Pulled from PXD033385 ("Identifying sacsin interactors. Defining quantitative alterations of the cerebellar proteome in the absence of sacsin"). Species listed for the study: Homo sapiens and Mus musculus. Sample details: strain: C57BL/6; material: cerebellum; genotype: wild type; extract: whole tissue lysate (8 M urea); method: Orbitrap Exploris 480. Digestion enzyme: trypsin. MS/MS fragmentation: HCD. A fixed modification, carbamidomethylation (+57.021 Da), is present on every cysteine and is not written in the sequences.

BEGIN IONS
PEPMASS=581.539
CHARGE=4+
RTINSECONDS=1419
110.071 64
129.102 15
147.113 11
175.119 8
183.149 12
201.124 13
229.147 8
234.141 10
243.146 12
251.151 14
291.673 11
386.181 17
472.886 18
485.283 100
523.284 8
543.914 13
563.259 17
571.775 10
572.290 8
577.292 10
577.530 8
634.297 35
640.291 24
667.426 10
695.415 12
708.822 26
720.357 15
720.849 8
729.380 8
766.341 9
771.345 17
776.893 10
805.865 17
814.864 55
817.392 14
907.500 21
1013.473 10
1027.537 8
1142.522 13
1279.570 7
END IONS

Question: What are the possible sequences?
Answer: RLSQPLPDHHEELHAEQMR [high]

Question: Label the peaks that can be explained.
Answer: 485.283 -> b4; 110.071 -> immonium H; 814.864 -> y13 2+; 634.297 -> y5; 708.822 -> y11 2+; 640.291 -> y10 2+; 907.500 -> b8; 472.886 -> y11 3+; 771.345 -> y6; 805.865 -> y13-H2O 2+; 563.259 -> y4; 386.181 -> y6 2+; 720.357 -> b12 2+; 251.151 -> internal-LH; 1142.522 -> y9; 201.124 -> internal-LS; 243.146 -> b4 2+; 695.415 -> b6; 291.673 -> b5 2+; 1013.473 -> y8; 234.141 -> b4-H2O 2+; 667.426 -> a6; 571.775 -> y9 2+; 776.893 -> b13 2+; 577.292 -> precursor-NH3 4+; 766.341 -> y12 2+; 175.119 -> y1; 1027.537 -> b9-NH3; 1279.570 -> y10

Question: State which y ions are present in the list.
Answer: y1, y4, y5, y6, y8, y9, y10, y11, y12 and y13.

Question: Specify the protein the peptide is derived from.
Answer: Nesprin-1 (Syne1, Q6ZWR6, Mus musculus), residues 7698 to 7716.

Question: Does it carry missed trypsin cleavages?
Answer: The peptide has 1, after R1.